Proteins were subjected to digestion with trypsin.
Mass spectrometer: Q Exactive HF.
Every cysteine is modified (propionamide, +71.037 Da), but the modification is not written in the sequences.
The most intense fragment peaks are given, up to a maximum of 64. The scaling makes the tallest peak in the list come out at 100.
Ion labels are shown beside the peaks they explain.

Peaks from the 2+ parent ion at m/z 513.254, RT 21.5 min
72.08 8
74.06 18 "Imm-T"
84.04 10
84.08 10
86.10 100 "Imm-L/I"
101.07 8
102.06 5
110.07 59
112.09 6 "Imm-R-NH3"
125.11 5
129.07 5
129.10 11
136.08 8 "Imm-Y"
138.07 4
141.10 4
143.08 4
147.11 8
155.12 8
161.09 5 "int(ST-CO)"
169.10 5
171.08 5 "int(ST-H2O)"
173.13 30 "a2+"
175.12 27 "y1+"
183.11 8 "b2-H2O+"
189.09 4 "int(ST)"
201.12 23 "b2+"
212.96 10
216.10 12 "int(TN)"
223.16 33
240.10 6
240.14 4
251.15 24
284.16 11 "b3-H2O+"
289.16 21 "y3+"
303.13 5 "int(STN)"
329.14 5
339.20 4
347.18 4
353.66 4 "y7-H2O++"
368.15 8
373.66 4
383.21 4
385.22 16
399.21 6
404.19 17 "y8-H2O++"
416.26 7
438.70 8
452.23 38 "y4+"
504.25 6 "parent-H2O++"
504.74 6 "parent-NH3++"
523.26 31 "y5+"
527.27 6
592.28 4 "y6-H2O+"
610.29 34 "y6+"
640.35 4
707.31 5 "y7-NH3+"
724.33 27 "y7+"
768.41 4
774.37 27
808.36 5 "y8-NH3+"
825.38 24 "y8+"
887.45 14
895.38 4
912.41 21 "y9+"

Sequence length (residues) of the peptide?
10 residues.

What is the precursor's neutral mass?
1024.493 Da [(m/z − 1.00728) × 2].

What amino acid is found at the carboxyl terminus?
The residue is arginine (R).

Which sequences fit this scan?
LSTNSAYGGR (very high)

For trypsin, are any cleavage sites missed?
Missed sites: 0.

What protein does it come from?
Amino acid transporter heavy chain SLC3A1 (SLC3A1, Q3SZF7), residues 622 to 631.

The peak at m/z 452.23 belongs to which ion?
m/z 452.23, ion y4+, the last 4 residues (YGGR), charge 1+.